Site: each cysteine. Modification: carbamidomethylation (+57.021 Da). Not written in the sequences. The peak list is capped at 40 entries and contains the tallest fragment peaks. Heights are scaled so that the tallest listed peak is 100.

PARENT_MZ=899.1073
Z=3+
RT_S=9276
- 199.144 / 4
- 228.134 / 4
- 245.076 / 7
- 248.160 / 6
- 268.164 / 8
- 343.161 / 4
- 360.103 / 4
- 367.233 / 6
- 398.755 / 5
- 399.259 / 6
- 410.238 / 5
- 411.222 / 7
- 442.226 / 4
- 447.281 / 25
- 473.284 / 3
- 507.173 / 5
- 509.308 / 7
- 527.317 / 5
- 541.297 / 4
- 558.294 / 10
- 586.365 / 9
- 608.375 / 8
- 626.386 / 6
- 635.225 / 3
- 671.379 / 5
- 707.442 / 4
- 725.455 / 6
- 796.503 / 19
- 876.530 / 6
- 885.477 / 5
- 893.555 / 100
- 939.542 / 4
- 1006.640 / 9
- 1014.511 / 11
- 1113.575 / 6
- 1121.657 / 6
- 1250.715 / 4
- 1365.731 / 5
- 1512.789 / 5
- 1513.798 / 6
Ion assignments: 248.160 y2, 411.222 y3, 558.294 y4, 671.379 y5, 885.477 y7, 1014.511 y8, 1113.575 y9
Hits:
* LADEFGIDTYLTNEVEDVIFYTK [probable]
Formula: C124H183N25O42
Calculated monoisotopic mass: 2694.2952 Da
Precursor error: +1.8 ppm
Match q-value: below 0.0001
Organism: Mytilus edulis
Observed mass: 2694.300 Da

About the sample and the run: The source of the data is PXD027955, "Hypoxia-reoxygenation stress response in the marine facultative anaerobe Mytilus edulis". The sample under study is from Mytilus edulis. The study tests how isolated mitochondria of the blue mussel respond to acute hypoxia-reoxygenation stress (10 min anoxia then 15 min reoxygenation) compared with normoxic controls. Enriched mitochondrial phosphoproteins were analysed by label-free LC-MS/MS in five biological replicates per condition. The sample: material: digestive gland mitochondria; extract: phosphoprotein enrichment; treatment: hypoxia-reoxygenation (10 min anoxia, 15 min reoxygenation). Digested with trypsin. Instrument for these spectra: Q Exactive.